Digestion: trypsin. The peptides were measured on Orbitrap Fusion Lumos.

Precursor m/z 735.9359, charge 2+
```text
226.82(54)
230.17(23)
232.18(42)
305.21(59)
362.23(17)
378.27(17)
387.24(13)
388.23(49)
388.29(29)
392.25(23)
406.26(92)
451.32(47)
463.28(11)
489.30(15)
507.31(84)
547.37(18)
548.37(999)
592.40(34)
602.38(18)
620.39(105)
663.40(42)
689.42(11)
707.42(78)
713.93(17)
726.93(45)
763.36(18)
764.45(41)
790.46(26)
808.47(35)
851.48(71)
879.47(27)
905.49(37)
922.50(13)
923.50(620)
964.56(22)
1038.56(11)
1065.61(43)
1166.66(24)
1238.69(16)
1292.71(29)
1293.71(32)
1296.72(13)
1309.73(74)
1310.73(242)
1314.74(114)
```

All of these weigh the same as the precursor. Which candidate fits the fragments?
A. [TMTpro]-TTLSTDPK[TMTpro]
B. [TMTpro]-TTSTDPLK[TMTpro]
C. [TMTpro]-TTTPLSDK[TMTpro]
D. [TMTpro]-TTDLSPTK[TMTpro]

Answer: A

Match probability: 99%
Ion assignments:
305.21	cleaved tag
378.27	a(1)+
406.26	b(1)+
451.32	y(1)+
489.30	b(2)-H2O+
507.31	b(2)+
548.37	y(2)+
592.40	a(3)+
602.38	b(3)-H2O+
620.39	b(3)+
663.40	y(3)+
689.42	b(4)-H2O+
707.42	b(4)+
726.93	p-H2O++
764.45	y(4)+
790.46	b(5)-H2O+
808.47	b(5)+
851.48	y(5)+
905.49	b(6)-H2O+
923.50	b(6)+
964.56	y(6)+
1065.61	y(7)+